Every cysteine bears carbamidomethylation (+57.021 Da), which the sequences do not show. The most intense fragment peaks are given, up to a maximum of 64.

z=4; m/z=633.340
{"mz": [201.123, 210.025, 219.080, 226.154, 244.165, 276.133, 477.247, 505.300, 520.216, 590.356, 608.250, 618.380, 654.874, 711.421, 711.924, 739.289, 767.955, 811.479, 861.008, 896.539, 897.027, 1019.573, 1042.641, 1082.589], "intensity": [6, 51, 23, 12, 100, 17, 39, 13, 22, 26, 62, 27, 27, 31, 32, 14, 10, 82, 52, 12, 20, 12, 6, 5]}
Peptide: AM[Oxidation]FQNMAVSLIEHELIKTTLPK
Chance of being right: 0.98
Monoisotopic mass: 2529.3335 Da; Bond coverage: 11 of 21; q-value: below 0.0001; Organism: Pseudomonas putida; Neutral mass: 2529.331 Da
Fragment matches: 201.123 internal SL; 219.080 b2; 226.154 y2-H2O; 244.165 y2; 276.133 internal FQ; 590.356 y10²⁺; 608.250 b5; 654.874 y11²⁺; 711.421 y12²⁺; 711.924 y12²⁺+i; 739.289 b6; 767.955 y13²⁺; 811.479 y14²⁺; 861.008 y15²⁺; 896.539 y16²⁺; 1042.641 y9

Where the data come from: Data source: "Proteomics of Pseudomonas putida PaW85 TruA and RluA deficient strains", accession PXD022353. organism=Pseudomonas putida KT2440. Sample conditions: strain: PaW85 (KT2440 isogenic); material: whole cells; genotype: truA deletion; medium: M9 glucose + casamino acids; time: mid-log phase. Digestion enzyme: trypsin. The instrument in this experiment was LTQ Orbitrap XL.